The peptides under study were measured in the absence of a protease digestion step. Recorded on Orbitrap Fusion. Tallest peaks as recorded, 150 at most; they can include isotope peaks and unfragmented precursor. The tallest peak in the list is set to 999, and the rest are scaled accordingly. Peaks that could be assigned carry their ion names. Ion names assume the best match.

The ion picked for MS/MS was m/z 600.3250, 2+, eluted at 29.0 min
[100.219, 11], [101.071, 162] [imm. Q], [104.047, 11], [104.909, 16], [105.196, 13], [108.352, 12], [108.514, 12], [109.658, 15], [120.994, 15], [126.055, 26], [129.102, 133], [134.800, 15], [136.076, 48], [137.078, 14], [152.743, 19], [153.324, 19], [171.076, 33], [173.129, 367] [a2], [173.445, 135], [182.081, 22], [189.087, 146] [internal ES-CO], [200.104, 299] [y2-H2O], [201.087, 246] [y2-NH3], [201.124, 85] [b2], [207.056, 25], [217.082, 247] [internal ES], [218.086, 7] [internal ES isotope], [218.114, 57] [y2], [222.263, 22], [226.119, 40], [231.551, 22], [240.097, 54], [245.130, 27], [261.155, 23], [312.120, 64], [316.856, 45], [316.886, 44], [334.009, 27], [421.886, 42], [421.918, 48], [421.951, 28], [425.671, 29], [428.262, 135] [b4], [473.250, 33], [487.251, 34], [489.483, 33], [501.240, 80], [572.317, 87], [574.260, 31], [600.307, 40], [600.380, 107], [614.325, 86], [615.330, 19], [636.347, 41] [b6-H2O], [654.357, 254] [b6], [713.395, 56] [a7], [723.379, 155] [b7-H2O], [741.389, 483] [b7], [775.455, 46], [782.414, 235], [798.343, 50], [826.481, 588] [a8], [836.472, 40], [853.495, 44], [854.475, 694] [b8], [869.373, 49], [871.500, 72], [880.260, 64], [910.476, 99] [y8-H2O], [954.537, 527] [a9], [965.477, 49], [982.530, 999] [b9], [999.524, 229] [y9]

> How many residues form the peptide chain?
11 amino acid residues.

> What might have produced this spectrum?
TVARPESLQQA
P(correct): 99%

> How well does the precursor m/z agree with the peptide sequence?
Computed m/z 600.3226, giving +4.0 ppm error.

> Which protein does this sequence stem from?
3'-5' exoribonuclease HELZ2 (HELZ2, Q9BYK8), residues 1344 to 1354.

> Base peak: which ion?
You are looking at b9 at m/z 982.530, which corresponds to the first 9 residues (TVARPESLQ), charge 1+.